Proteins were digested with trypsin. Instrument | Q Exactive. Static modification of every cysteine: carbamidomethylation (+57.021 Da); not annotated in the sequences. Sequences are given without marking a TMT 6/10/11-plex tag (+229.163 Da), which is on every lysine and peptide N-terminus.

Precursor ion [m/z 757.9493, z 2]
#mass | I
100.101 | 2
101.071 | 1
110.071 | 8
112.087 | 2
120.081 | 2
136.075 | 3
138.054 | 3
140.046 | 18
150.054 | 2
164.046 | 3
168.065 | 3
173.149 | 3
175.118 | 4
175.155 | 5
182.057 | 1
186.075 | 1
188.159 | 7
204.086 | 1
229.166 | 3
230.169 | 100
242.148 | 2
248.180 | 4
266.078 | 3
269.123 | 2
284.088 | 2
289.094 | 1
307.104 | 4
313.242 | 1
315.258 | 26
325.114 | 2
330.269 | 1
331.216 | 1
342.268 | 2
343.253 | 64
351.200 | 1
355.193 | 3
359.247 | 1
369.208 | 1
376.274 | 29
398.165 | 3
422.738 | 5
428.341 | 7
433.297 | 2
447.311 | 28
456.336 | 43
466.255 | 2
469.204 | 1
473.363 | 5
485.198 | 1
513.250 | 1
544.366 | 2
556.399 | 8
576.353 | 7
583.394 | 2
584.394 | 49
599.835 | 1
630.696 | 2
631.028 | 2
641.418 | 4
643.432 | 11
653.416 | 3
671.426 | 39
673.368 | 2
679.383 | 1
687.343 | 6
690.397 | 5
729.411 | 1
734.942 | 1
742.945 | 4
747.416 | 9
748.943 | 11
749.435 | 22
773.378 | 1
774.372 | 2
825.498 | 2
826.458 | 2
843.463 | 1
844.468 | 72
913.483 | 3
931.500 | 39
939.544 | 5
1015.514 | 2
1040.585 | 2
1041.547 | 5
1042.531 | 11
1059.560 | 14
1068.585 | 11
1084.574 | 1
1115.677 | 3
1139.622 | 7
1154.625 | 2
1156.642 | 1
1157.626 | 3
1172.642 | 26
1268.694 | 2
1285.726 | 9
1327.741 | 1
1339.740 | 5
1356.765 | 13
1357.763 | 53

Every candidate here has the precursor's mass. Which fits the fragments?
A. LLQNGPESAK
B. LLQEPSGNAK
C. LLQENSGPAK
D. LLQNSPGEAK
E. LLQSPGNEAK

Choice E, LLQSPGNEAK.

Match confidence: near certain, 99%
Peak identities:
m/z 230.169: intact tag
m/z 844.468: y6
m/z 343.253: b1
m/z 584.394: b3
m/z 456.336: b2
m/z 671.426: b4
m/z 931.500: y7
m/z 376.274: y1
m/z 447.311: y2
m/z 315.258: a1
m/z 1172.642: y9
m/z 749.435: precursor-NH3++
m/z 1059.560: y8
m/z 748.943: precursor-H2O++
m/z 643.432: a4
m/z 1042.531: y8-NH3
m/z 1068.585: b8
m/z 747.416: y5
m/z 556.399: a3
m/z 428.341: a2
m/z 1139.622: b9
m/z 576.353: y3
m/z 690.397: y4
m/z 939.544: b7
m/z 422.738: y6++
m/z 1041.547: y8-H2O
m/z 653.416: b4-H2O
m/z 913.483: y7-H2O
m/z 398.165: PGNE internal
m/z 1040.585: a8
m/z 242.148: LQ internal
m/z 466.255: y7++
m/z 1154.625: y9-H2O
m/z 825.498: b6
m/z 269.123: PGN internal
m/z 673.368: y4-NH3
m/z 826.458: y6-H2O
m/z 359.247: y1-NH3
m/z 729.411: y5-H2O
m/z 101.071: Imm-Q
m/z 469.204: PGNEA internal